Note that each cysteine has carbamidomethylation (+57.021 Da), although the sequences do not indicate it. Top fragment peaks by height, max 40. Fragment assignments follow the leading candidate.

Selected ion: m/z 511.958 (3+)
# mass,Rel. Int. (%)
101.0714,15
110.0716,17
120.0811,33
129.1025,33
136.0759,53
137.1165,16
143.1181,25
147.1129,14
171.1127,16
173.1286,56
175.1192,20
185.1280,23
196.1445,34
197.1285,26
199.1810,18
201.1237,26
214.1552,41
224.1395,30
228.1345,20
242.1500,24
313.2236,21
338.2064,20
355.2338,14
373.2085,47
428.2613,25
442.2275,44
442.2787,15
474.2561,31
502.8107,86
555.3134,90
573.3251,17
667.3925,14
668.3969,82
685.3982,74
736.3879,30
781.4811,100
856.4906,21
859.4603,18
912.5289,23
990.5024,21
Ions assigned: 147.1129 = y1; 373.2085 = y3; 474.2561 = y4; 573.3251 = y5; 736.3879 = y6; 129.1025 = y1-H2O; 555.3134 = y5-H2O; 136.0759 = imm(Y)
Assignment: NSELKLIYVTPEK (prob. 0.99)
PTMs: none | Chemical formula: C70H116N16O22 | Matched intensity: 24% | Backbone bonds with an ion: 5 of 12 | From protein: ATP-dependent DNA helicase Q1 (RECQL, P46063) | Residues: 181-193 | Protein's organism: Homo sapiens

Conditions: The sample analysed here came from Homo sapiens. Recorded for this sample: extract: whole proteome; method: triplex SILAC (light/medium/heavy), basic reversed-phase fractionation, Q Exactive; silac mix: light DMSO, medium lenalidomide 1 uM, heavy lenalidomide 10 uM; fraction: 07. The protein sample was treated with trypsin for digestion. Method used for fragmentation: HCD.